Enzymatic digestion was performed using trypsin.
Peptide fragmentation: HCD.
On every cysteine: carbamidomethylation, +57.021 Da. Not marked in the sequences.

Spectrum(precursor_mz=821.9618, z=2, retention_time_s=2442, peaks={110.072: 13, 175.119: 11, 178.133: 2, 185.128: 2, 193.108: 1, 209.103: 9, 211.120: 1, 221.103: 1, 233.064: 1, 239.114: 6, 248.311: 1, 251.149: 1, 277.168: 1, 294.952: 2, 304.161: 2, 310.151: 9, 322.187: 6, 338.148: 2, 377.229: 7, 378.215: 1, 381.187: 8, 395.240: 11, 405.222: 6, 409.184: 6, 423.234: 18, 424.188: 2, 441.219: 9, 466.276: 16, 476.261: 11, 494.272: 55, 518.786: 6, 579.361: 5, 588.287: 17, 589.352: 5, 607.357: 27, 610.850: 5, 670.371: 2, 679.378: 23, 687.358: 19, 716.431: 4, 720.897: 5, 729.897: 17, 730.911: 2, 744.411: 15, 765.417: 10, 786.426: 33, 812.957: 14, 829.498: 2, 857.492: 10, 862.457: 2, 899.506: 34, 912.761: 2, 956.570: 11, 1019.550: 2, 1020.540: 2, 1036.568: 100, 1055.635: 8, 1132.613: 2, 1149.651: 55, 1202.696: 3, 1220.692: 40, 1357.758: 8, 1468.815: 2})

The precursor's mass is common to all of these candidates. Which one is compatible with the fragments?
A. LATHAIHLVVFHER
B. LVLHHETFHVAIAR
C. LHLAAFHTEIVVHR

Best fit: A

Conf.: high, 99%
Annotation:
- 110.072: imm(H)
- 175.119: y1
- 185.128: b2
- 209.103: HA internal
- 211.120: TH-CO internal
- 221.103: TH-H2O internal
- 239.114: TH internal
- 251.149: IH internal
- 304.161: y2
- 310.151: ATH internal
- 322.187: HAI internal
- 381.187: ATHA internal
- 395.240: a4
- 405.222: b4-H2O
- 423.234: b4
- 424.188: y3-NH3
- 441.219: y3
- 466.276: a5
- 476.261: b5-H2O
- 494.272: b5
- 518.786: y8++
- 579.361: a6
- 588.287: y4
- 589.352: b6-H2O
- 607.357: b6
- 610.850: y10++
- 670.371: y11-H2O++
- 679.378: y11++
- 687.358: y5
- 720.897: y12-H2O++
- 729.897: y12++
- 744.411: b7
- 765.417: y13++
- 786.426: y6
- 812.957: precursor-H2O++
- 829.498: a8
- 857.492: b8
- 899.506: y7
- 956.570: b9
- 1019.550: y8-NH3
- 1036.568: y8
- 1055.635: b10
- 1132.613: y9-NH3
- 1149.651: y9
- 1202.696: b11
- 1220.692: y10
- 1357.758: y11
- 1468.815: b13